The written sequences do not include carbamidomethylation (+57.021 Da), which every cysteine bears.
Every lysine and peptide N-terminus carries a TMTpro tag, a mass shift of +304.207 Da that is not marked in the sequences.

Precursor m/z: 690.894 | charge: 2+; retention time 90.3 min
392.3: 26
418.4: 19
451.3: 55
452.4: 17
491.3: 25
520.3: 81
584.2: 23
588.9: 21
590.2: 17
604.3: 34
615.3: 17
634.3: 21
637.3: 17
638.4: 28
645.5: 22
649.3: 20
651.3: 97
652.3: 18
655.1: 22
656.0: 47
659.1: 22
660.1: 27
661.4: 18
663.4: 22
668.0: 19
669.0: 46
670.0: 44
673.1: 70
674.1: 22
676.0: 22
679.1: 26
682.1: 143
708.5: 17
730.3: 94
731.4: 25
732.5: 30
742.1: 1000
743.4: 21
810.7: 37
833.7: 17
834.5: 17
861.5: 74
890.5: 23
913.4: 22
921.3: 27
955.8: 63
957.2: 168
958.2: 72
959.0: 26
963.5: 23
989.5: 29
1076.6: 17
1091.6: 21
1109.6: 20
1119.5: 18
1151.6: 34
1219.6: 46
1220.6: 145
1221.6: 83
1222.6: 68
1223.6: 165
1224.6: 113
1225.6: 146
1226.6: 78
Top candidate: SVLQETFPR (probable, 90%)
Elemental formula: C56[13C]7H102N14[15N]2O18 | Monoisotopic mass: 1379.7734 Da | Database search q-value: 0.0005 | Taxon: Homo sapiens
What each peak is: 392.3 is b1; 491.3 is b2; 520.3 is y4; 604.3 is b3; 649.3 is y5; 682.1 is precursor-18(2+); 732.5 is b4; 861.5 is b5; 890.5 is y7; 989.5 is y8; 1091.6 is b7-18; 1109.6 is b7

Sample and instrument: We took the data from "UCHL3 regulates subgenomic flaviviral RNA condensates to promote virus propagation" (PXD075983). This sample is of Homo sapiens origin. Sample details: strain: HEK293; material: streptavidin pulldown of cell lysate; extract: biotinylated proteins (BASU proximity labelling, streptavidin enrichment); mixed conditions: ZIKV sfRNA-BoxB or control RNA motif, Zika virus or mock infection. Protease for the digest: trypsin. The fragmentation method was CID, and the measurements were made on Q Exactive HF. Expect fragment mass errors of up to 0.5 m/z.